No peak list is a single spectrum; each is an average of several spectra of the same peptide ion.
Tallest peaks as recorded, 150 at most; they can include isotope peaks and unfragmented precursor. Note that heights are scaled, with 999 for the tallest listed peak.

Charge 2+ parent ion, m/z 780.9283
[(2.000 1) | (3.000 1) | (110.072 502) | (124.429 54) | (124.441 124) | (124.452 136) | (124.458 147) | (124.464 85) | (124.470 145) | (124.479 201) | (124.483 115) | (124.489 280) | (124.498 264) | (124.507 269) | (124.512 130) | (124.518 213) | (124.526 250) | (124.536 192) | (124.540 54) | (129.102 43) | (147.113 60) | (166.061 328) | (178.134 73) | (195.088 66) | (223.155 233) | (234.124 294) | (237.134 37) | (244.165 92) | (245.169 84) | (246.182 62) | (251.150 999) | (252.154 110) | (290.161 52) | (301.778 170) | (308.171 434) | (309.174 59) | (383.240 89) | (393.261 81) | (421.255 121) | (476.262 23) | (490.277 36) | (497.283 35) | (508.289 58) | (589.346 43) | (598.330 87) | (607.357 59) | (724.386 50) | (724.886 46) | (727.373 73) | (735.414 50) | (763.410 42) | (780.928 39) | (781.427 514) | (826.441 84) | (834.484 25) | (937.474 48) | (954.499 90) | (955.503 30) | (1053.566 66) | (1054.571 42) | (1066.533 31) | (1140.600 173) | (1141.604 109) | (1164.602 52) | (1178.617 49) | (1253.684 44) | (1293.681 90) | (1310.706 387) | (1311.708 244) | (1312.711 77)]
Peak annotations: {"147.113": "y1 +K", "246.182": "y2 +V", "383.240": "y3 +H", "497.283": "y4 +N", "598.330": "y5 +T", "727.373": "y6 +E", "826.441": "y7 +V", "954.499": "y8 +Q", "1053.566": "y9 +V", "1140.600": "y10 +S", "1253.684": "y11 +L", "1310.706": "y12 +G", "724.386": "y13++ +H", "251.150": "b2 +LH", "308.171": "b3 +G", "421.255": "b4 +L", "508.289": "b5 +S", "607.357": "b6 +V", "735.414": "b7 +Q", "834.484": "b8 +V", "1178.617": "b11 +ETN", "129.102": "y1-H2O", "937.474": "y8-NH3", "1293.681": "y12-NH3", "290.161": "b3-H2O", "490.277": "b5-H2O", "589.346": "b6-H2O", "223.155": "a2", "393.261": "a4", "780.928": "precursor++", "195.088": "internal HG", "237.134": "internal HV", "110.072": "Imm-H", "252.154": "b2 isotope", "309.174": "b3 isotope", "724.886": "y13++ isotope", "955.503": "y8 isotope", "1054.571": "y9 isotope", "1141.604": "y10 isotope", "1311.708": "y12 isotope", "1312.711": "y12 2nd isotope"}
Peptide: LHGLSVQVETNHVK
Probability correct: 0.99
Other candidates: n/a
Chemical formula: C68H113N21O21
Theoretical neutral mass: 1559.8420 Da
Matched intensity: 54%
Bonds covered: 13 of 13
Protein match: Adenylate cyclase (cyaA, P00936)
Location: 715-728
Species: Escherichia coli

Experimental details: Sampled organism(s): Escherichia coli. Fragment ions were generated by HCD.